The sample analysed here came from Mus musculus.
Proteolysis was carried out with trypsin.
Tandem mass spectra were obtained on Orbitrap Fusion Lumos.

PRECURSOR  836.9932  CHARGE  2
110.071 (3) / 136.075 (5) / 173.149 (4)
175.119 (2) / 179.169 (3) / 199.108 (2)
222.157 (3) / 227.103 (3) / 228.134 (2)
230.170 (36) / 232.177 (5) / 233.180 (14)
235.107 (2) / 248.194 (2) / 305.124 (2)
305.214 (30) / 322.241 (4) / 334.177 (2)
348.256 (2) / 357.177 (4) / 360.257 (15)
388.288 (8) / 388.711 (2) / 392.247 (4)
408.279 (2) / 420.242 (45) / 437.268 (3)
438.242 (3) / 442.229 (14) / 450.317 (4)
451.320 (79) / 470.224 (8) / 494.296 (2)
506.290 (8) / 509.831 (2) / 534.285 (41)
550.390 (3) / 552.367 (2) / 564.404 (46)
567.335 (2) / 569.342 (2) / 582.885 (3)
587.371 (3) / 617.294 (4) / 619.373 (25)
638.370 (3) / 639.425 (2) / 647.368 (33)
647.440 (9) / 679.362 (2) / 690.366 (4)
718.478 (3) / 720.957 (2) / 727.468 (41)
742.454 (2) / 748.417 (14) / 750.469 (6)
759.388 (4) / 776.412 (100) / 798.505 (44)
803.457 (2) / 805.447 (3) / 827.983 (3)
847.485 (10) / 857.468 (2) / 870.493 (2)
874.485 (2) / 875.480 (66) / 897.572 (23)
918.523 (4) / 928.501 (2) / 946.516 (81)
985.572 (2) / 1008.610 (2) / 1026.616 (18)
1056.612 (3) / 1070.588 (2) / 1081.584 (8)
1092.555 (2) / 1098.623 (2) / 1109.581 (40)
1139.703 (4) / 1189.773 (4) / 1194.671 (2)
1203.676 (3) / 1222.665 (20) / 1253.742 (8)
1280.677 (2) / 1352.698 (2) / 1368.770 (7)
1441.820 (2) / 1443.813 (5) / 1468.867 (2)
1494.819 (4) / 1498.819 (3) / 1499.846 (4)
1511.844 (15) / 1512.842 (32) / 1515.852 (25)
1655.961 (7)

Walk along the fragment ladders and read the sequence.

Given a precursor m/z of 836.9932 and a charge of 2+, the neutral mass equals 1671.972 Da.

Beginning at water plus a proton (19.018), read the y ions from the C-terminus:
y1 451.320: +432.302 = K(+304.21)
y2 564.404: +113.084 = L/I
y3 727.468: +163.064 = Y
y4 798.505: +71.037 = A
y5 897.572: +99.067 = V
y6 1026.616: +129.044 = E
y7 1139.703: +113.087 = L/I
y8 1253.742: +114.039 = N
The last y ion falls 419.24 short of MH+, which corresponds to D with the terminal +304.21

b ions read from the N-terminal end; the starting point is a proton (1.007):
b1 420.242: +419.235 = D with the terminal +304.21
b2 534.285: +114.043 = N
b3 647.368: +113.083 = L/I
b4 776.412: +129.044 = E
b5 875.480: +99.068 = V
b6 946.516: +71.036 = A
b7 1109.581: +163.065 = Y
b8 1222.665: +113.084 = L/I
The gap from the last b ion to the whole peptide (MH+, less water) is 432.30, which corresponds to K(+304.21)

Result: (+304.21)-DNIEVAYLK(+304.21), 1671.969 Da (calculated). Telling L from I takes more than these masses.

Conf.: 99%
Assignments: 776.412 b4; 946.516 b6; 451.320 y1; 875.480 b5; 564.404 y2; 420.242 b1; 798.505 y4; 534.285 b2; 727.468 y3; 1109.581 b7; 647.368 b3; 305.214 intact tag; 619.373 a3; 897.572 y5; 1222.665 b8; 1026.616 y6; 748.417 a4; 847.485 a5; 1081.584 a7; 1253.742 y8; 506.290 a2; 136.075 imm Y; 357.177 internal-NIE; 759.388 b4-NH3; 918.523 a6; 392.247 a1; 1139.703 y7; 827.983 p-H2O 2+; 1194.671 a8; 1008.610 y6-H2O; 928.501 b6-H2O; 1092.555 b7-NH3; 334.177 internal-VAY; 228.134 internal-NI; 857.468 b5-H2O; 235.107 internal-AY